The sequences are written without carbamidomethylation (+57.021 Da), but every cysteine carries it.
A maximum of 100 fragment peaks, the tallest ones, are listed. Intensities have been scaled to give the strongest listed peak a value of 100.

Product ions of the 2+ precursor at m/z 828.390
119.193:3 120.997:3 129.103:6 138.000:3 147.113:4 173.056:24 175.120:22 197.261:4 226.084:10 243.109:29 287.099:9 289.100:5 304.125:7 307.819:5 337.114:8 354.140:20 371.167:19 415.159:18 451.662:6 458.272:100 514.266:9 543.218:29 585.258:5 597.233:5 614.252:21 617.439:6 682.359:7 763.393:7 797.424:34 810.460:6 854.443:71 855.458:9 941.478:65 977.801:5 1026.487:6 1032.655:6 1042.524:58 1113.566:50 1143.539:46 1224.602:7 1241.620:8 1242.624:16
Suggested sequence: (+43.01)-ENQQATSGPNQPSVR (confident)
PTMs: carbamylation on the N-terminus; Protein: Y-box-binding protein 3 (YBX3, P16989); Position in protein: 312-326; Species: Homo sapiens; Neutral mass: 1654.765 Da
Matched peaks: 173.06 = b1 | 175.12 = y1 | 243.11 = internal NQ | 287.10 = b2 | 371.17 = internal NQQ | 415.16 = b3 | 458.27 = y4 | 543.22 = b4 | 597.23 = b5-NH3 | 614.25 = b5 | 682.36 = y6-H2O | 797.42 = y7 | 854.44 = y8 | 941.48 = y9 | 1042.52 = y10 | 1113.57 = y11 | 1224.60 = y12-NH3 | 1241.62 = y12

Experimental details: The material is from Homo sapiens. Recorded for this sample: strain: HEK293T; material: cells; method: Q Exactive, data-dependent MS/MS. Peptides were produced with trypsin as the protease. The experiment used HCD for fragmentation.